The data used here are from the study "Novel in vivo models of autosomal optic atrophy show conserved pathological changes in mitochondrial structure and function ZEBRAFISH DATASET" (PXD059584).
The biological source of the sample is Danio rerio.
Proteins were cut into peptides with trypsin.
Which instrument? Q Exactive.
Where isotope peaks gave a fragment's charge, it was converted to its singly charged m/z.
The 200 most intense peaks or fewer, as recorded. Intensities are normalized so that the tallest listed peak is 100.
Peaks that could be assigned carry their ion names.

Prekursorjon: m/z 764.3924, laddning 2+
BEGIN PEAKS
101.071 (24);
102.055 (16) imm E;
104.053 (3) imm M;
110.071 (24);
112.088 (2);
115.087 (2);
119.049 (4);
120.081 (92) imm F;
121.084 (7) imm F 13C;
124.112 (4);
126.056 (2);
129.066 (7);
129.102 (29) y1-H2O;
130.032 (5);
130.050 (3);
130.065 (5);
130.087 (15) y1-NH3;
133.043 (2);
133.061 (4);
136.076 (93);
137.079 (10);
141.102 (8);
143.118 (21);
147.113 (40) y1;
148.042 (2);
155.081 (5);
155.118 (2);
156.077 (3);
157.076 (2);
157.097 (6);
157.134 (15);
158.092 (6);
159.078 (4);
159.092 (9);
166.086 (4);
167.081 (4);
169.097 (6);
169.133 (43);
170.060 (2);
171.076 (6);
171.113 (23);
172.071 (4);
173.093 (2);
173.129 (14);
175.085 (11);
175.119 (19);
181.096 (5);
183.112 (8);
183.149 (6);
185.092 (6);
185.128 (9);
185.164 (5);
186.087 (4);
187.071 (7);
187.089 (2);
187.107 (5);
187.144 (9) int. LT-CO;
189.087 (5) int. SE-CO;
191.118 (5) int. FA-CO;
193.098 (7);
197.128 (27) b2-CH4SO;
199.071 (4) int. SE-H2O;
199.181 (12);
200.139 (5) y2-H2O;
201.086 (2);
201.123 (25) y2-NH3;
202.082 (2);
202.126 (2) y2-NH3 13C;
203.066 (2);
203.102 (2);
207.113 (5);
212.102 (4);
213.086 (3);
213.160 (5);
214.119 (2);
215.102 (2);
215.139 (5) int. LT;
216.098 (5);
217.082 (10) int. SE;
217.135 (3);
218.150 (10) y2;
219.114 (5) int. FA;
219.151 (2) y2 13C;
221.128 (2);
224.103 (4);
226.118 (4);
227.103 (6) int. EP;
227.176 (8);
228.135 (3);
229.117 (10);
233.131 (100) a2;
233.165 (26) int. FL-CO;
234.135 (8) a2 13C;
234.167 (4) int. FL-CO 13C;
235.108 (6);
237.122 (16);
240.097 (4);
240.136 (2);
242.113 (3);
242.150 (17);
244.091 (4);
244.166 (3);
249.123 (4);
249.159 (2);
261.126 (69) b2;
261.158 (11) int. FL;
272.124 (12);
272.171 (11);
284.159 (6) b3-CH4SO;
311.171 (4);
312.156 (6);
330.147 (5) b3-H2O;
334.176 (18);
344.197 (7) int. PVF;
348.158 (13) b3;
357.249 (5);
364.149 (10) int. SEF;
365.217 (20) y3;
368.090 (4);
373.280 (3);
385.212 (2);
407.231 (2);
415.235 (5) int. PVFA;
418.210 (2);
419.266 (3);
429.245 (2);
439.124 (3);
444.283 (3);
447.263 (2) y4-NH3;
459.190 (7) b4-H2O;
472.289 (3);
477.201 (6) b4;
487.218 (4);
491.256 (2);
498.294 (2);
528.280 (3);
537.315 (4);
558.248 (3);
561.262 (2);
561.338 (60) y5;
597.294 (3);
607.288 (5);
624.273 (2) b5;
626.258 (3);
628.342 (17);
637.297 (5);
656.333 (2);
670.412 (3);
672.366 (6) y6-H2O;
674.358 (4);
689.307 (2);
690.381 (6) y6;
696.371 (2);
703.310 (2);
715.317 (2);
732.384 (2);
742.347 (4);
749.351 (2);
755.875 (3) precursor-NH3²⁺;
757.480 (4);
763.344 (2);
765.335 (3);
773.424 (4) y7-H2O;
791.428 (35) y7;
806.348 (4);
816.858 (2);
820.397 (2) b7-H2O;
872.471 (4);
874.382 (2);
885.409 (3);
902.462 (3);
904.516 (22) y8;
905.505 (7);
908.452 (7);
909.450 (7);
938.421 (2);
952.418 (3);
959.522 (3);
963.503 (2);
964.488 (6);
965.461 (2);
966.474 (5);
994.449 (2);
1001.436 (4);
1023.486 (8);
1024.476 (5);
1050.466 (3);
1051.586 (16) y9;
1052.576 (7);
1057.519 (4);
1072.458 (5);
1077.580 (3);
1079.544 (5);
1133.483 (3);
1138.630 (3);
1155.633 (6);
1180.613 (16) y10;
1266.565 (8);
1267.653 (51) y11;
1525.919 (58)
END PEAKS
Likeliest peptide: M(+15.99)LSEFLTEPVFAK
Confidence: 99%
PTMs: oxidation on M1 | Chemical formula: C71H110N14O21S | Precursor mass error: +0.8 ppm | Intensity explained: 47% | Bonds covered: 10 of 12 | Protein match: Aminopeptidase N (anpepa, A0A8N7TCP8) | Organism: Danio rerio | Residues the ladder does not order: M1-L2, P9-V10